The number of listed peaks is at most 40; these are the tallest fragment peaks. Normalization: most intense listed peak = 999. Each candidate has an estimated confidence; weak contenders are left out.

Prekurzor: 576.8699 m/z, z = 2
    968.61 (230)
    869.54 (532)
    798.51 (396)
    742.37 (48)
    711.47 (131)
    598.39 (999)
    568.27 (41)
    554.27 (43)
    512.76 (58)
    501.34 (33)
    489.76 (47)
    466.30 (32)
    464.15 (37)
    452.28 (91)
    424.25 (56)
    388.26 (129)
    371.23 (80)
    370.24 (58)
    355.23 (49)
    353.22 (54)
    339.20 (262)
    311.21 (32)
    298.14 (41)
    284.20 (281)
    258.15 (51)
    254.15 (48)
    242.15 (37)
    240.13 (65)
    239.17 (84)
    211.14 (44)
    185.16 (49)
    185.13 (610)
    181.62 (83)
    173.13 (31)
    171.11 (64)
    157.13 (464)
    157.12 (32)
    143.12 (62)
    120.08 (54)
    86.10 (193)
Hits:
1) ALVASIPIQLK: 0.99
Modified residues: none
Chemical formula: C54H97N13O14
Precursor error: -2.2 ppm
Explained intensity: 85%
Bonds covered: 7 of 10
Specificity: one end was not made by the enzyme
Peak assignments: 86.10 (L/I immonium); 143.12 (int VA-CO); 157.13 (a2); 171.11 (int VA); 185.13 (b2); 211.14 (int IP); 240.13 (int VAS-H2O); 258.15 (int VAS); 284.20 (b3); 339.20 (int PIQ); 355.23 (b4); 370.24 (y3-H2O); 371.23 (y3-NH3); 388.26 (y3); 424.25 (b5-H2O); 452.28 (int IPIQ); 501.34 (y4); 598.39 (y5); 711.47 (y6); 798.51 (y7); 869.54 (y8); 968.61 (y9)

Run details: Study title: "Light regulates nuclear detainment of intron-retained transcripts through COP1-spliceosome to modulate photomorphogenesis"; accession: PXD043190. Sample species: Arabidopsis thaliana. Recorded for this sample: genotype: DCS2 overexpression (YFP tag); treatment: immunoprecipitation bait DCS2 (YFP tag). The digestion used trypsin. Instrument: Orbitrap Fusion; fragmentation: HCD.